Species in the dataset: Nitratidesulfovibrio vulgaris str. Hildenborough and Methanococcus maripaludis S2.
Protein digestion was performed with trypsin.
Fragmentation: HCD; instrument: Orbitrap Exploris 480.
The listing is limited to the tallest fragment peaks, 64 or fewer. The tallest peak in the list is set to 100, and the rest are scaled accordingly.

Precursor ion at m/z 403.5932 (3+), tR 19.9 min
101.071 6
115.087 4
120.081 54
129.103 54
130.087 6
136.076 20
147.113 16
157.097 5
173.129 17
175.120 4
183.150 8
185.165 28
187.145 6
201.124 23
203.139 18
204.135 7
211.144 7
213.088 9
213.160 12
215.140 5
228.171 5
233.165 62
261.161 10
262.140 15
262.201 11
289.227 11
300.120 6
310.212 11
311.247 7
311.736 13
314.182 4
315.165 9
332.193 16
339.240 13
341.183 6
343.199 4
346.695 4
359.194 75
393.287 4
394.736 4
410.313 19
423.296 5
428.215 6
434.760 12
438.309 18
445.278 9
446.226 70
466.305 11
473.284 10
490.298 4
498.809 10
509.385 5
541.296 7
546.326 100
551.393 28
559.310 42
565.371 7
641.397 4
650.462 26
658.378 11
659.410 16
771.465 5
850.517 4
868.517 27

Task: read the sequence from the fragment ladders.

With m/z 403.5932 and charge 3+, the precursor has a neutral mass of 1207.758 Da.

The y ions, taken from the C-terminus, build up from water plus a proton (19.018):
y1 147.113: +128.095 = K
y2 262.140: +115.027 = D
y3 359.194: +97.054 = P
y4 446.226: +87.032 = S
y5 559.310: +113.084 = L/I
y6 658.378: +99.068 = V
y7 771.465: +113.087 = L/I
y8 868.517: +97.052 = P
From the last y ion up to MH+: 340.25 = unidentified residues

Starting from a proton (1.007), the b series reads from the N-terminus:
b2 213.160: +212.153 = a gap that may be L/I + V (this step gives no order)
b4 438.309: +225.149 = a gap that may be K + P (this step gives no order)
b5 551.393: +113.084 = L/I
b6 650.462: +99.069 = V

Across the two ladders, b 213.160 to the complement of y 868.517: 128.10 = K

Reading, N- to C-terminus: [212.153 Da]KPLVLSPDK (unresolved stretches are given as masses). Any L could be I.

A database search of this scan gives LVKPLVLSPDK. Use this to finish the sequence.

212.153 Da is LV, whose residues add up to 212.152.
The whole peptide comes to 1207.754 Da, against 1207.758 measured.

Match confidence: 99%
Fragment ions: y1 147.113, y2 262.140, y3 359.194, y4 446.226, y5 559.310, y6 658.378, y7 771.465, y8 868.517, y8++ 434.760, y9++ 498.809, b2 213.160, b4 438.309, b5 551.393, b6 650.462, y1-H2O 129.103, y1-NH3 130.087, y3-H2O 341.183, y4-H2O 428.215, y5-H2O 541.296, y9-NH3++ 490.298, b4-NH3++ 211.144, a2 185.165, a4 410.313, LS-CO internal 173.129, LS internal 201.124, PD internal 213.088, VK internal 228.171, SPD internal 300.120, PLV internal 310.212, KPL internal 339.240, PLVL internal 423.296
Probable second peptide in the scan: FITLQGK, 2+, precursor 403.74. Ions: y2 204.135, b2 261.161, y3 332.193, y4 445.278, y5 546.326, y6 659.410